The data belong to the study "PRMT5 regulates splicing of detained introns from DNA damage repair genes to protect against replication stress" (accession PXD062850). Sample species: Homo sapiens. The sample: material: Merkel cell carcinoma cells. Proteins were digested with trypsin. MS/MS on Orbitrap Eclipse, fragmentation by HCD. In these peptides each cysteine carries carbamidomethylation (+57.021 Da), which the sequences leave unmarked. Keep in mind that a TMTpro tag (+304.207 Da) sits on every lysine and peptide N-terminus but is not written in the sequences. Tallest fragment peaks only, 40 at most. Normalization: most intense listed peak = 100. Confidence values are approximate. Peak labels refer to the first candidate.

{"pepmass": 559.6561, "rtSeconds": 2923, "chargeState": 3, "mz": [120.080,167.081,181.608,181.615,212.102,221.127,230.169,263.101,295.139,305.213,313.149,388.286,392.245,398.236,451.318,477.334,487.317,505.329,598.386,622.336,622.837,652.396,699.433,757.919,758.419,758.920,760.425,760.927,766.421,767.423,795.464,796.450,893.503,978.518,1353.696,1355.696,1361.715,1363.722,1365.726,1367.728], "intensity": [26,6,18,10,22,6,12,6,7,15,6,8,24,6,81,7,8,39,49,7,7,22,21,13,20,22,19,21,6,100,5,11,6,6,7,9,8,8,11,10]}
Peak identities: 451.318 = y1 | 598.386 = y2 | 699.433 = y3 | 392.245 = b1 | 505.329 = b2 | 652.396 = b3 | 767.423 = b4 | 978.518 = b6 | 795.464 = y4-H2O | 796.450 = y4-NH3 | 398.236 = y4-H2O^2 | 893.503 = y5-NH3 | 487.317 = b2-H2O | 477.334 = a2 | 212.102 = internal PN | 263.101 = internal FD | 295.139 = internal PNT-H2O | 313.149 = internal PNT | 120.080 = imm. F | 305.213 = cleaved tag
Rank 1: SIFDPNTFK (high, 99%)
PTMs: only the fixed ones | Elemental formula: C66[13C]14H123N13[15N]4O21 | Precursor mass error: +2.0 ppm | Protein: Disks large homolog 5 (DLG5, Q8TDM6) | Position in protein: 972-980 | Species: Homo sapiens